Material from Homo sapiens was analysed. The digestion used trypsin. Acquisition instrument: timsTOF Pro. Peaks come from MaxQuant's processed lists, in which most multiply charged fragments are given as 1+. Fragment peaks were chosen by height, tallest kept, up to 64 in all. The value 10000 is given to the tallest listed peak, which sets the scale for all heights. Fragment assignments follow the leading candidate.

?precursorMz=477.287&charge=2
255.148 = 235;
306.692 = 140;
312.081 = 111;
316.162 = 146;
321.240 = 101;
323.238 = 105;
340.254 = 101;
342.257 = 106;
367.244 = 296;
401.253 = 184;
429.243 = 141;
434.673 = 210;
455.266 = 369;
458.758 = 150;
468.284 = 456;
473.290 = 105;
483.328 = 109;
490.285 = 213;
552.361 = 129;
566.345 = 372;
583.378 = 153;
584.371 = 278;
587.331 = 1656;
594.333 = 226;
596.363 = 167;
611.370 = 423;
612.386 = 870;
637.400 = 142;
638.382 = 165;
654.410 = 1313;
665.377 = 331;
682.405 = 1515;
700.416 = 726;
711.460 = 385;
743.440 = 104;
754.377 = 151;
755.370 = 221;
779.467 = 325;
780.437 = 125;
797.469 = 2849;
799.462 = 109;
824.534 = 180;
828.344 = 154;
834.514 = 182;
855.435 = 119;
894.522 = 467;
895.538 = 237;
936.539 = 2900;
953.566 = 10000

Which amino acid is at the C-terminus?
The residue is arginine (R).

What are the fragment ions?
490.29 y4, 587.33 y5 +P, 700.42 y6 +L, 797.47 y7 +P, 367.24 b3 +RPL, 611.37 b5 +PF, 682.41 b6 +A, 779.47 b7 +P, 255.15 y2-NH3, 780.44 y7-NH3, 594.33 b5-NH3, 665.38 b6-NH3, 654.41 a6, 468.28 precursor-H2O++, 953.57 precursor, 455.27 int(PLPF)

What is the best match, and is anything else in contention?
RPLPFAPR
Reliability: 99%
Alternative assignments: nothing close

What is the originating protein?
182 kDa tankyrase-1-binding protein (TNKS1BP1, Q9C0C2), residues 95 to 102.

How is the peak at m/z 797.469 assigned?
Peak m/z 797.469 -> y7: the last 7 residues (PLPFAPR), charge 1+.

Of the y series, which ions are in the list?
y4, y5, y6 and y7.

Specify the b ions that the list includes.
b3, b5, b6 and b7.